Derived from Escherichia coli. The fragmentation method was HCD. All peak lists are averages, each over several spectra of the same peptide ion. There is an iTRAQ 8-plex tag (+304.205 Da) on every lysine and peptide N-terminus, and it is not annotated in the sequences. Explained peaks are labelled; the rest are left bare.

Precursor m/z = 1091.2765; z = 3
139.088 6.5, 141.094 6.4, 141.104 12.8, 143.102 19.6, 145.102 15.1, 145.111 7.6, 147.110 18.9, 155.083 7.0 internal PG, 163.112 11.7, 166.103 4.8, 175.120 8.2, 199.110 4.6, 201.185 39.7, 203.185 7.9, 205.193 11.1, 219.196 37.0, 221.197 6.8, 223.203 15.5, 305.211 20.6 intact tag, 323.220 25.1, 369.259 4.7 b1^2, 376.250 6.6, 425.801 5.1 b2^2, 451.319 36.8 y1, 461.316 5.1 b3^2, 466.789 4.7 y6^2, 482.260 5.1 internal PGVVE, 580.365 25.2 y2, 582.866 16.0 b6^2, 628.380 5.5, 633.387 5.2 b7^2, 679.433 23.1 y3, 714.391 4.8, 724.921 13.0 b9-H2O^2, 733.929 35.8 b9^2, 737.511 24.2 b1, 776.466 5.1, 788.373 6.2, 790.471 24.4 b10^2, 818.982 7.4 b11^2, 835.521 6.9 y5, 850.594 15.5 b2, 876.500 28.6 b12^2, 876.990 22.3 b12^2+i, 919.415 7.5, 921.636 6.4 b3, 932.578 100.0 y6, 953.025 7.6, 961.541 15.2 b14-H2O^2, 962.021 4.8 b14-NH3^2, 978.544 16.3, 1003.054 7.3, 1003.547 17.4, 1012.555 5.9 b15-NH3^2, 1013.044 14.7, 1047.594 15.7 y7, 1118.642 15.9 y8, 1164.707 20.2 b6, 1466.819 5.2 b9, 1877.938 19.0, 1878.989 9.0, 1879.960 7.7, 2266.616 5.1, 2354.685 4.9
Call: KIAAGDTSNLGDTSTLADPGVVEK
Chance of being right: 99%
Not ruled out: none in contention
Modifications: only the fixed ones | Monoisotopic mass: 3270.8075 Da | Intensity explained: 57% | Bond coverage: 16 of 23 | From protein: Acetyl-coenzyme A synthetase (acs, P27550) | Taxon: Escherichia coli | Stretches of unproven order: A4-D6, S8-N9, T13-L16, G20-V21